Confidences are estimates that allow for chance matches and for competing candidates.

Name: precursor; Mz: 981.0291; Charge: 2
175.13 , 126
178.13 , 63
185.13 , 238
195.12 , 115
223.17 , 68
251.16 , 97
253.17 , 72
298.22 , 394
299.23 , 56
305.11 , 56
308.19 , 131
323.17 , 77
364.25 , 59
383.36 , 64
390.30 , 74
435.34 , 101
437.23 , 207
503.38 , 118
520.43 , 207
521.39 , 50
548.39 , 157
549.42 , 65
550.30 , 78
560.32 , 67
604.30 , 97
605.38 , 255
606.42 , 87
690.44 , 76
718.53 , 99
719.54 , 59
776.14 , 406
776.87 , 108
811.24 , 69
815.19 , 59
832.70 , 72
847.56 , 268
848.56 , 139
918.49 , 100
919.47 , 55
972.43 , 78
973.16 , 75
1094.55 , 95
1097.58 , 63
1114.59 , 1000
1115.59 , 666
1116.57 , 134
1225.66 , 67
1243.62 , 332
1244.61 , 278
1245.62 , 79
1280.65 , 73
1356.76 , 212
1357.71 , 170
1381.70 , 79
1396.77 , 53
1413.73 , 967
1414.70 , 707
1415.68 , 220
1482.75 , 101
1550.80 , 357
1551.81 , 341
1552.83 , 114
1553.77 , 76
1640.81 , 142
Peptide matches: {"LALLHGLEPVANETAQER": "confident, 99%"}
Precursor error: +3.0 ppm; Source protein: Uncharacterized protein (30M24.380, Q586P5); Precursor neutral mass: 1960.044 Da; Order taken from the database: L1-A2, P9-V10, A11-E13, A15-E17
Identified fragments: 175.13: y1 +R; 503.38: y4 +AQE; 604.30: y5 +T; 918.49: y8 +ANE; 1114.59: y10 +PV; 1243.62: y11 +E; 1356.76: y12 +L; 1413.73: y13 +G; 1550.80: y14 +H; 776.14: y14²⁺; 832.70: y15²⁺ +L; 185.13: b2 +LA; 298.22: b3 +L; 548.39: b5 +LH; 605.38: b6 +G; 718.53: b7 +L; 847.56: b8 +E; 1097.58: y10-NH3; 1225.66: y11-H2O; 1396.77: y13-NH3; 1640.81: b16-NH3; 383.36: a4; 520.43: a5; 690.44: a7; 549.42: b5 iso1; 606.42: b6 iso1; 719.54: b7 iso1; 848.56: b8 iso1; 919.47: y8 iso1; 1115.59: y10 iso1; 1244.61: y11 iso1; 1414.70: y13 iso1; 1551.81: y14 iso1

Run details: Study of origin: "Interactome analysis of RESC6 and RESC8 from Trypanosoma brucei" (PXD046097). Sample from Trypanosoma brucei. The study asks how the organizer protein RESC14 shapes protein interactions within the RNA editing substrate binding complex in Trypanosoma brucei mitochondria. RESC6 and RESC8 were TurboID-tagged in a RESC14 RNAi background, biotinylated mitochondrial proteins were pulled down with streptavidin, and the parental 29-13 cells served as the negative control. Biotin labelling (100 µM, 20 min), mitochondrial isolation, streptavidin bead pulldown, SDS-aided on-bead precipitation and trypsin digestion; nano-LC on a 65 cm CSH C18 column, Orbitrap Fusion Lumos, DDA with HCD and ion trap MS2. Experimental condition: strain: procyclic form 29-13; material: mitochondrial extract; extract: streptavidin pulldown of biotinylated proteins; genotype: RESC8-TurboID, RESC14 RNAi. Digestion of the proteins employed trypsin. Instrument used: Orbitrap Fusion Lumos. Fragmentation used: HCD. Fragment masses are of low resolution, good to about 0.5 m/z.